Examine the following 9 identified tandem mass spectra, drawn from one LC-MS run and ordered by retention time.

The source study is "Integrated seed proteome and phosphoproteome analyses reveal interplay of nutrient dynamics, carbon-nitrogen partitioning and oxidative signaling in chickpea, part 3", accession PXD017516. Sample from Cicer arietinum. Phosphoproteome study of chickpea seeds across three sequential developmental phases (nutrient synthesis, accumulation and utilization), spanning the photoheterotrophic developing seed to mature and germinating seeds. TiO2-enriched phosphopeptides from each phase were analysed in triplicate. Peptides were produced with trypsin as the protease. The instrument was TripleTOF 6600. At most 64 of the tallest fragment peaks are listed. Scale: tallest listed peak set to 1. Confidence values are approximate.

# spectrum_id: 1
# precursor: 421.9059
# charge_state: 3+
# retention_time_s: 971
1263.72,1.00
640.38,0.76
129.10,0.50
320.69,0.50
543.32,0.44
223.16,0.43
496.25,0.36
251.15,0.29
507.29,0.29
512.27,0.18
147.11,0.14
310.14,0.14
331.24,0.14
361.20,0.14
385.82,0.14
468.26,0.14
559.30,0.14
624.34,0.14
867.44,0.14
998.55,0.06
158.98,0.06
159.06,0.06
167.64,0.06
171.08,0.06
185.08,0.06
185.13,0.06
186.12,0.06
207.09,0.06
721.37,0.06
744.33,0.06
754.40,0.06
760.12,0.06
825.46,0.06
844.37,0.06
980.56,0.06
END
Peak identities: 147.11 = y1 +K | 331.24 = y3 +IA | 543.32 = y5 +PD | 640.38 = y6 +P | 320.69 = y6²⁺ | 507.29 = y10²⁺ | 251.15 = b2 +HI | 496.25 = b5 +STG | 624.34 = b6 +K | 361.20 = b7²⁺ +P | 559.30 = b11²⁺ | 129.10 = y1-H2O | 223.16 = a2 | 468.26 = a5 | 185.13 = IA internal | 186.12 = GK internal | 310.14 = PPD internal
Proposed sequence: HISTGKPPDIAK
Estimated confidence: 0.99
Bonds covered: 6 of 11
Precursor neutral mass: 1262.696 Da

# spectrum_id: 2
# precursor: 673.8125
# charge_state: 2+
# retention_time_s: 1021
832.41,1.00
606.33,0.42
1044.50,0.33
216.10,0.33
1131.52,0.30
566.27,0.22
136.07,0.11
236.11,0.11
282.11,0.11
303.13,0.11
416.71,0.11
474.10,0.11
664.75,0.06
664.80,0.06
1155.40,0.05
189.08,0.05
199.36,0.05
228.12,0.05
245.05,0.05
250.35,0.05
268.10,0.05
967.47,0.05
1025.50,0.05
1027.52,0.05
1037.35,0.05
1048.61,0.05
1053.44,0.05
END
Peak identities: 606.33 = y6 | 832.41 = y8 +PE | 416.71 = y8²⁺ | 1044.50 = y10 +PD | 1131.52 = y11 +S | 566.27 = y11²⁺ | 216.10 = b2 +SQ | 303.13 = b3 +S | 1053.44 = b11-H2O | 664.80 = prec-H2O²⁺
Proposed sequence: SQSPDPEGSVSTR
Estimated confidence: 0.90
Bonds covered: 4 of 12
Precursor neutral mass: 1345.610 Da

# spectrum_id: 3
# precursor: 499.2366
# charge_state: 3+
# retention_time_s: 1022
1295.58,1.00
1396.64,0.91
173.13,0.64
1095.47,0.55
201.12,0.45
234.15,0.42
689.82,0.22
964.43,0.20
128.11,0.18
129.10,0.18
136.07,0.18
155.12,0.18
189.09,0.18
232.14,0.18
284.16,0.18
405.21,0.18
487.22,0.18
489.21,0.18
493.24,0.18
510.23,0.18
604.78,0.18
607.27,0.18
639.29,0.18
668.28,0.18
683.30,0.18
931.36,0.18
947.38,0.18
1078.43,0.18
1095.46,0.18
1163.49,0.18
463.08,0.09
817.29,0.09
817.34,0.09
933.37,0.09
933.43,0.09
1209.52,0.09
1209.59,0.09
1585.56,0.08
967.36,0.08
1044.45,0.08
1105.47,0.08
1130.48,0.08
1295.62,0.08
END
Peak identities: 234.15 = y2 +SK | 607.27 = y5 +DEE | 964.43 = y8 +NDK | 1095.46 = y9 +M | 604.78 = y10²⁺ +I | 1295.58 = y11 +S | 1396.64 = y12 +T | 201.12 = b2 +VT | 129.10 = y1-H2O | 947.38 = y8-NH3 | 1078.43 = y9-NH3 | 639.29 = y11-H2O²⁺ | 689.82 = y12-H2O²⁺ | 173.13 = a2 | 493.24 = prec-H2O³⁺ | 189.09 = TS internal | 489.21 = MNDK internal
Proposed sequence: VTSIMNDKDEESK
Estimated confidence: 0.99
Bonds covered: 7 of 12
Precursor neutral mass: 1494.688 Da

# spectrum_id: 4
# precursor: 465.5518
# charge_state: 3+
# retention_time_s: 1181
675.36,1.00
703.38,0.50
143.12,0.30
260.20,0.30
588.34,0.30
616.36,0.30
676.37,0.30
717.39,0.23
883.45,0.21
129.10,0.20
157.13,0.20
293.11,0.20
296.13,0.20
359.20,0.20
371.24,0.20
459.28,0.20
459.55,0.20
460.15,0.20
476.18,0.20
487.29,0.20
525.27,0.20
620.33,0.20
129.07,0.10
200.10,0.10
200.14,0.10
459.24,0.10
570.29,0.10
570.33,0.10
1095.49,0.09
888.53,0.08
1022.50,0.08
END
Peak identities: 260.20 = y2 +LK | 459.28 = y4 +AQ | 588.34 = y5 +E | 675.36 = y6 +S | 293.11 = b2 +YE | 129.10 = y1-H2O | 570.33 = y5-H2O | 883.45 = y8-H2O | 476.18 = b4-H2O | 459.55 = prec-H2O³⁺
Proposed sequence: YESNPESEAQLK
Estimated confidence: 0.90
Bonds covered: 5 of 11
Precursor neutral mass: 1393.634 Da

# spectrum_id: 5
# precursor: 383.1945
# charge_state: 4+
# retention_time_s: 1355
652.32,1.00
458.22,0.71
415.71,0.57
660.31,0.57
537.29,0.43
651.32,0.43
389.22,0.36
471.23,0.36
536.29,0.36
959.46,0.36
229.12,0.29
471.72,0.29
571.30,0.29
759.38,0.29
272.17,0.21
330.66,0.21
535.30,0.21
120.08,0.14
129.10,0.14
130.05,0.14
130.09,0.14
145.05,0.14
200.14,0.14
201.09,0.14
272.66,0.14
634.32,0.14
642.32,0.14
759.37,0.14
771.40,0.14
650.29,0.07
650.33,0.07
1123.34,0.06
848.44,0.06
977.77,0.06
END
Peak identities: 660.31 = y5 | 330.66 = y5²⁺ | 759.38 = y6 +V | 415.71 = y7²⁺ +A | 959.46 = y8 +E | 200.14 = b2 +AK | 458.22 = b4 +EE | 571.30 = b5 +I | 771.40 = b7 +EA | 129.10 = y1-H2O | 471.23 = y8-H2O²⁺ | 471.72 = y8-NH3²⁺ | 120.08 = Imm-F
Proposed sequence: AKEEIEAVFNHDK
Estimated confidence: 0.99
Bonds covered: 6 of 12
Precursor neutral mass: 1528.749 Da

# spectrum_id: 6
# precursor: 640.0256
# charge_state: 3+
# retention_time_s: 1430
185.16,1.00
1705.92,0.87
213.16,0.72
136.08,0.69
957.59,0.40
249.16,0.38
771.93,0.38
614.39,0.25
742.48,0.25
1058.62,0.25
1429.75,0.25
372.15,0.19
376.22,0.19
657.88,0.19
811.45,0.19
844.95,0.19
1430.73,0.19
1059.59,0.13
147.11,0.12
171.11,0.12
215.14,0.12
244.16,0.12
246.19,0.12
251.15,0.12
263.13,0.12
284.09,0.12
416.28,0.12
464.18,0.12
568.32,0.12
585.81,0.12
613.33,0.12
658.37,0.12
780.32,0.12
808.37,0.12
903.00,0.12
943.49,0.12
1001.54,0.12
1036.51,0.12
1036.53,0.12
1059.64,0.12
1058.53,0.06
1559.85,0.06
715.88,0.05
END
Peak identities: 147.11 = y1 +K | 416.28 = y4 +AVV | 614.39 = y6 +PT | 742.48 = y7 +K | 957.59 = y9 +SQ | 1058.62 = y10 +T | 657.88 = y13²⁺ +NAA | 1429.75 = y14 +D | 771.93 = y15²⁺ +I | 1705.92 = y16 +Y | 903.00 = y17²⁺ +V | 213.16 = b2 +LV | 376.22 = b3 +Y | 844.95 = y16-NH3²⁺ | 943.49 = b9-H2O | 185.16 = a2 | 171.11 = AV internal | 372.15 = DNAA internal | 136.08 = Imm-Y
Proposed sequence: LVYIDNAATSQKPTAVVK
Estimated confidence: 0.99
Bonds covered: 11 of 17
Precursor neutral mass: 1917.055 Da

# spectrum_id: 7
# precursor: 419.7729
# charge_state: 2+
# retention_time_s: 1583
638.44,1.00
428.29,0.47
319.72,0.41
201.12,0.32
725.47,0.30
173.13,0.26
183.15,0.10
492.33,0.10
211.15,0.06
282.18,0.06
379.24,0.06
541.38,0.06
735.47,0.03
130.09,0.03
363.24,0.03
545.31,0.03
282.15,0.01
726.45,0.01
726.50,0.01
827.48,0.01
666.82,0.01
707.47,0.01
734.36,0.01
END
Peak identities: 428.29 = y4 | 541.38 = y5 +L | 638.44 = y6 +P | 319.72 = y6²⁺ | 725.47 = y7 +S | 363.24 = y7²⁺ | 201.12 = b2 +IS | 130.09 = y1-NH3 | 173.13 = a2 | 379.24 = PLPA internal | 492.33 = PLPAL internal
Proposed sequence: ISPLPALK
Estimated confidence: 0.99
Bonds covered: 4 of 7
Precursor neutral mass: 837.531 Da

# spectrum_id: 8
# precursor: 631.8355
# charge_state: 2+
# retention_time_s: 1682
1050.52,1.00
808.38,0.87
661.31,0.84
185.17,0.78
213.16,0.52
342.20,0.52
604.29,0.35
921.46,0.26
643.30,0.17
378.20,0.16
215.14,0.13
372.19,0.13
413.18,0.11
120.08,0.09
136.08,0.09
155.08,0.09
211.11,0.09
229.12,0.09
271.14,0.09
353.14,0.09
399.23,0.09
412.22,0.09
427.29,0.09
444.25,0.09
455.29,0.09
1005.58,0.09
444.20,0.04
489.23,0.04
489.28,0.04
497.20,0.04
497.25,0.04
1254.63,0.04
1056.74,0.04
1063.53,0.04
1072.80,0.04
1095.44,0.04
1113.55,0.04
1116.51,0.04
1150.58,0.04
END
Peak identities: 378.20 = y4 | 604.29 = y6 +PE | 661.31 = y7 +G | 808.38 = y8 +F | 921.46 = y9 +I | 1050.52 = y10 +E | 213.16 = b2 +IV | 342.20 = b3 +E | 455.29 = b4 +I | 489.23 = y5-H2O | 643.30 = y7-H2O | 185.17 = a2 | 427.29 = a4 | 120.08 = Imm-F
Proposed sequence: IVEIFGPESSGK
Estimated confidence: 0.99
Bonds covered: 6 of 11
Precursor neutral mass: 1261.656 Da

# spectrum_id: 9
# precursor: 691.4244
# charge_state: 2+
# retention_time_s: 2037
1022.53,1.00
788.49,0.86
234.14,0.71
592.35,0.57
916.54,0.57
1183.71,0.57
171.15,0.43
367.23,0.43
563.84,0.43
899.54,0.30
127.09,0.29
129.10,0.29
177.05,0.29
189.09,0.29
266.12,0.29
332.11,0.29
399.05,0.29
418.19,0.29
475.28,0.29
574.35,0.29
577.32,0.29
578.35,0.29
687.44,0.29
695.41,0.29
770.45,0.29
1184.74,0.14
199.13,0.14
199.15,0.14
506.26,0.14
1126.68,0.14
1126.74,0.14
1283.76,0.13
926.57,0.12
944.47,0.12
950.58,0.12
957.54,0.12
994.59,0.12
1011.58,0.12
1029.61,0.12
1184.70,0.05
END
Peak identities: 234.14 = y2 +SK | 475.28 = y4 +QI | 574.35 = y5 +V | 687.44 = y6 +I | 788.49 = y7 +T | 916.54 = y8 +Q | 1029.61 = y9 +L | 1126.68 = y10 +P | 563.84 = y10²⁺ | 1183.71 = y11 +G | 592.35 = y11²⁺ | 695.41 = b7 | 577.32 = b6-NH3 | 171.15 = a2 | 367.23 = VGPL internal
Proposed sequence: VVGPLQTIVQISK
Estimated confidence: 0.99
Bonds covered: 9 of 12
Precursor neutral mass: 1380.834 Da